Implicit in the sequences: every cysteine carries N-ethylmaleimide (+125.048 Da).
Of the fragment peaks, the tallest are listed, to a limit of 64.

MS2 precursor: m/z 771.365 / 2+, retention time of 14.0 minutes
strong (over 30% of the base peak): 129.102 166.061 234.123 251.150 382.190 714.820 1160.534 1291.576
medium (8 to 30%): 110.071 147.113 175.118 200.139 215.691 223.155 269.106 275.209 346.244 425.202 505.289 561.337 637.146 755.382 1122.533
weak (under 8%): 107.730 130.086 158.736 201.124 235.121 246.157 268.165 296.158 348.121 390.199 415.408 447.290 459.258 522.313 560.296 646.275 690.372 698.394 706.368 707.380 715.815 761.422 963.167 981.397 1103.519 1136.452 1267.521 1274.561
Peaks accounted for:
147.11 → y1+
275.21 → y2+
346.24 → y3+
447.29 → y4+
561.34 → y5+
690.37 → y6+
761.42 → y7+
1103.52 → y9+
1160.53 → y10+
1291.58 → y11+
714.82 → y12++
251.15 → b2+
382.19 → b3+
981.40 → b8+
1267.52 → b11+
129.10 → y1-H2O+
130.09 → y1-NH3+
1274.56 → y11-NH3+
223.16 → a2+
200.14 → AK internal
269.11 → HM internal
110.07 → imm H
Proposed peptides:
- IHMGNCAENTAKK	99%
Mods: only the fixed ones; Observed mass: 1540.715 Da; Order not fixed by the main ion series: N5-C6

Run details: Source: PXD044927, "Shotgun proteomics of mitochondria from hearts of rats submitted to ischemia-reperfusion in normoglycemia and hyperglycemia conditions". The sample was obtained from Rattus norvegicus. Conditions of this sample: material: cardiac mitochondria; treatment: ex vivo ischemia-reperfusion; medium: hyperglycemic Krebs-Henseleit buffer. Peptides were produced with trypsin as the protease. Instrument of acquisition: Q Exactive HF.